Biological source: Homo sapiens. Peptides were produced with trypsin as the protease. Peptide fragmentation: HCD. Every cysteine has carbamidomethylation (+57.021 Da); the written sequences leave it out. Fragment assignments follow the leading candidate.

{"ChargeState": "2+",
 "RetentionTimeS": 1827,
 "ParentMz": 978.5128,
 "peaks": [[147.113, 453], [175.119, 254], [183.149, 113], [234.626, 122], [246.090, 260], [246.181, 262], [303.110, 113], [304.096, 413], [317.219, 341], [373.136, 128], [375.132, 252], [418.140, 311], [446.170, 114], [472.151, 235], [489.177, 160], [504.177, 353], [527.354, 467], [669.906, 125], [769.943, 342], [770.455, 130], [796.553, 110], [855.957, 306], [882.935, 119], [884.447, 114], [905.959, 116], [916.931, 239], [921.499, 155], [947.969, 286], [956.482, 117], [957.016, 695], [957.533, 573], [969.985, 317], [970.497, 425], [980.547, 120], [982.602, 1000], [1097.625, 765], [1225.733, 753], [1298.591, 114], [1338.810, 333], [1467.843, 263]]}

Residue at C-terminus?
It is lysine (K).

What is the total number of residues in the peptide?
A total of 18 residues.

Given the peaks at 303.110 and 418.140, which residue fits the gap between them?
The gap is 115.030, which matches aspartate (D), residue mass 115.027.

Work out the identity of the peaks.
- 147.113: y1 +K
- 246.181: y2 +V
- 317.219: y3 +A
- 527.354: y5 +PL
- 796.553: y7 +RL
- 982.602: y9 +GE
- 1097.625: y10 +D
- 1225.733: y11 +K
- 1338.810: y12 +I
- 669.906: y12^2
- 1467.843: y13 +E
- 769.943: y14^2 +A
- 855.957: y16^2 +GD
- 921.499: y17^2 +M
- 246.090: b2 +[Carbamyl]-AM
- 303.110: b3 +G
- 418.140: b4 +D
- 489.177: b5 +A
- 1298.591: b12-H2O
- 969.985: precursor-NH3^2
- 304.096: int(MGD)
- 373.136: int(GDAE)
- 375.132: int(MGDA)

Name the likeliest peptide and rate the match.
#1 [Carbamyl]-AMGDAEIKDGERLPLAVK | almost certain, 99%

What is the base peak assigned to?
m/z 982.602 corresponds to y9, i.e. the last 9 residues (GERLPLAVK), charge 1+.

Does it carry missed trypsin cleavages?
missed=2; after K8 and R12.